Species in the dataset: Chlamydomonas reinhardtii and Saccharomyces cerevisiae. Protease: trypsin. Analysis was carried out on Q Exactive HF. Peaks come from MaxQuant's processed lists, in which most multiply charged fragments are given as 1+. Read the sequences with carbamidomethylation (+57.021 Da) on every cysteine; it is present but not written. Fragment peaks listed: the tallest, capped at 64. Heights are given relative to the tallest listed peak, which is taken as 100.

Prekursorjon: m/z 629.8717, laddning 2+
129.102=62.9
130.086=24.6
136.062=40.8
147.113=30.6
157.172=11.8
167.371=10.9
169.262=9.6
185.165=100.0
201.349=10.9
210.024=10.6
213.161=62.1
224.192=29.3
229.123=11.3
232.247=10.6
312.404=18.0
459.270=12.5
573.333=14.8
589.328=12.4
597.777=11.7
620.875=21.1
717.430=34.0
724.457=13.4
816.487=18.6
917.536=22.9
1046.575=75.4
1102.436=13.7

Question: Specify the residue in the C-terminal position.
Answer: Lysine, K.

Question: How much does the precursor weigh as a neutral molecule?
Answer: 1257.729 Da, which is the difference m/z − 1.00728 multiplied by 2.

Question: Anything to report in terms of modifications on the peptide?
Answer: No, none.

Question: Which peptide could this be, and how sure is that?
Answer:
1. IVETVKAENKK - 0.99

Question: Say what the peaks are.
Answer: 147.113 [y1]; 589.328 [y5]; 717.430 [y6]; 816.487 [y7]; 917.536 [y8]; 459.270 [y8++]; 1046.575 [y9]; 573.333 [y10++]; 213.161 [b2]; 129.102 [y1-H2O]; 130.086 [y1-NH3]; 185.165 [a2]; 620.875 [p-H2O++]

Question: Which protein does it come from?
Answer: Very-long-chain 3-oxoacyl-CoA reductase (IFA38, P38286, Saccharomyces cerevisiae), residues 188 to 198.